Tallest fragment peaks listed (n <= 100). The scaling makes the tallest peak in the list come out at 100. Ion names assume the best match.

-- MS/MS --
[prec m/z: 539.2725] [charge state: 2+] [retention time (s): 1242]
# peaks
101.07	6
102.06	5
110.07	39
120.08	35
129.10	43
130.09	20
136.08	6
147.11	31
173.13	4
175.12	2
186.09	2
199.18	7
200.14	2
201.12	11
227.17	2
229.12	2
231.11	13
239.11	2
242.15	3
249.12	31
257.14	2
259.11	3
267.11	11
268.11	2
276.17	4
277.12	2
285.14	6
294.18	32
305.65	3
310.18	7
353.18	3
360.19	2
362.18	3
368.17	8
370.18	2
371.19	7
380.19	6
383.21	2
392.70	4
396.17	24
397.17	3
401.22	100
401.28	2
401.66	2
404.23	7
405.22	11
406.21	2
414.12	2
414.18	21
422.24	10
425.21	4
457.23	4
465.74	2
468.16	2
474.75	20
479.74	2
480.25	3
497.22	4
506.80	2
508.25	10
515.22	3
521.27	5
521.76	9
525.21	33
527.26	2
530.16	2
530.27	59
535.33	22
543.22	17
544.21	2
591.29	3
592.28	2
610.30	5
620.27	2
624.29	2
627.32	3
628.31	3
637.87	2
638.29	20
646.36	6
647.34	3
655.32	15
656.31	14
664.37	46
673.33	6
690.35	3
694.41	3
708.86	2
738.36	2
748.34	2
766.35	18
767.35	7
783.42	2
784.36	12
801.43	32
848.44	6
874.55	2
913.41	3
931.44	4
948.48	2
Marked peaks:
  147.11 y1 +K
  294.18 y2 +F
  422.24 y3 +Q
  535.33 y4 +I
  664.37 y5 +E
  801.43 y6 +H
  401.22 y6++
  474.75 y7++ +F
  277.12 b2 +EF
  414.18 b3 +H
  543.22 b4 +E
  656.31 b5 +I
  784.36 b6 +Q
  931.44 b7 +F
  129.10 y1-H2O
  130.09 y1-NH3
  276.17 y2-H2O
  404.23 y3-H2O
  405.22 y3-NH3
  646.36 y5-H2O
  647.34 y5-NH3
  783.42 y6-H2O
  392.70 y6-NH3++
  465.74 y7-H2O++
  259.11 b2-H2O
  396.17 b3-H2O
  525.21 b4-H2O
  638.29 b5-H2O
  766.35 b6-H2O
  102.06 a1
  249.12 a2
  628.31 a5
  530.27 precursor-H2O++
  239.11 internal HE-CO
  242.15 internal IQ
  257.14 internal FH-CO
  267.11 internal HE
  285.14 internal FH
  353.18 internal EIQ-H2O
  371.19 internal EIQ
  380.19 internal HEI
  508.25 internal HEIQ
  527.26 internal FHEI
  101.07 Q immonium
  110.07 H immonium
  120.08 F immonium
Rank 1: EFHEIQFK [0.99]
PTMs: none
Chemical formula: C51H72N12O14
Theoretical neutral mass: 1076.5291 Da
Precursor mass error: +1.3 ppm
Backbone bonds with an ion: 7 of 7
Protein match: Histidinol dehydrogenase (hisD, P60862)
Observed mass: 1076.530 Da

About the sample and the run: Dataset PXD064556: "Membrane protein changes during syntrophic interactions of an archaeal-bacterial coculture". The study's record names Nitratidesulfovibrio vulgaris str. Hildenborough and Methanococcus maripaludis S2. Experimental condition: treatment: monoculture; material: whole cells; medium: CCMA medium, anaerobic, 37 °C; time: stationary phase. Cleavage enzyme: trypsin. Tandem mass spectra were obtained on Orbitrap Exploris 480 by means of HCD fragmentation.